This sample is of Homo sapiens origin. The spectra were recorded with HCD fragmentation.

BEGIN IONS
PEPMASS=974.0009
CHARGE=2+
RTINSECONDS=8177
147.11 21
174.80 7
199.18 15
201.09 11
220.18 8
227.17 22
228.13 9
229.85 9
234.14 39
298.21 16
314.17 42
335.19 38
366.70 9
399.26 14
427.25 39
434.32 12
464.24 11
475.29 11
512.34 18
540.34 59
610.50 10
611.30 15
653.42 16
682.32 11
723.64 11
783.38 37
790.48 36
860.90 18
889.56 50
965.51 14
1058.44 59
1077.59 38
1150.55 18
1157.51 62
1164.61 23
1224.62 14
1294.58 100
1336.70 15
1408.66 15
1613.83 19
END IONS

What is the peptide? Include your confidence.
ILAELLHVC(cam)DTAFETSK (prob. 0.99)

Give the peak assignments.
  147.11 y1
  199.18 a2
  201.09 AE internal
  227.17 b2
  234.14 y2
  298.21 b3
  314.17 LAE internal
  335.19 y3
  399.26 a4
  427.25 b4
  464.24 y4
  512.34 a5
  540.34 b5
  611.30 y5
  653.42 b6
  783.38 y7
  790.48 b7
  860.90 y15++
  889.56 b8
  1058.44 y9
  1157.51 y10
  1164.61 b10
  1294.58 y11
  1336.70 b12

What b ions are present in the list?
b2, b3, b4, b5, b6, b7, b8, b10 and b12.